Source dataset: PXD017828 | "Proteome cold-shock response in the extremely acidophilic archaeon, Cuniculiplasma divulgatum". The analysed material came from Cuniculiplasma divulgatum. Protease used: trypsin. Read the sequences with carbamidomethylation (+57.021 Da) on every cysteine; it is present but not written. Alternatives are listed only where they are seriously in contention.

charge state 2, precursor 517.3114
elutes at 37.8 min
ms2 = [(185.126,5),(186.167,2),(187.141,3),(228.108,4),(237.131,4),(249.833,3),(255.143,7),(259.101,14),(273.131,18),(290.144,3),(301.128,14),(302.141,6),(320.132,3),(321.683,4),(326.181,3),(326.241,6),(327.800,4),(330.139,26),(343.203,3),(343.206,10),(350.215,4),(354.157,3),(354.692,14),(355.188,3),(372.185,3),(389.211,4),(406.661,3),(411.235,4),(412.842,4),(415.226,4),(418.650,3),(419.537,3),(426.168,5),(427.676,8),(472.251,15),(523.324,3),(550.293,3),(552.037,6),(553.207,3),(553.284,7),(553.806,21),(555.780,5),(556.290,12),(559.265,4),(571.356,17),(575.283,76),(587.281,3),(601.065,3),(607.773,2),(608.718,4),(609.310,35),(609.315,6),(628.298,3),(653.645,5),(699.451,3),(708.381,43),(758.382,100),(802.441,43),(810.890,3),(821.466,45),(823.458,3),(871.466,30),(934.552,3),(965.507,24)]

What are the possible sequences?
VIIVHEAPR
ID confidence: 99%
Other contenders: none

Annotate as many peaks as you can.
y2-NH3 = 255.143 | y3-NH3 = 326.181 | b3 = 326.241 | y3 = 343.206 | y6++ = 354.692 | y7++ = 411.235 | y4 = 472.251 | y5 = 609.310 | y6 = 708.381 | y7 = 821.466 | y8 = 934.552

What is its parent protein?
2-oxoacid dehydrogenase multienzyme complex, 2-oxoacid decarboxylase (E1) component subunit beta (CPM_0221, A0A1R4A567), residues 256 to 264; the same sequence is also encoded elsewhere (other genes: 1).

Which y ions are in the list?
y3, y4, y5, y6, y7 and y8.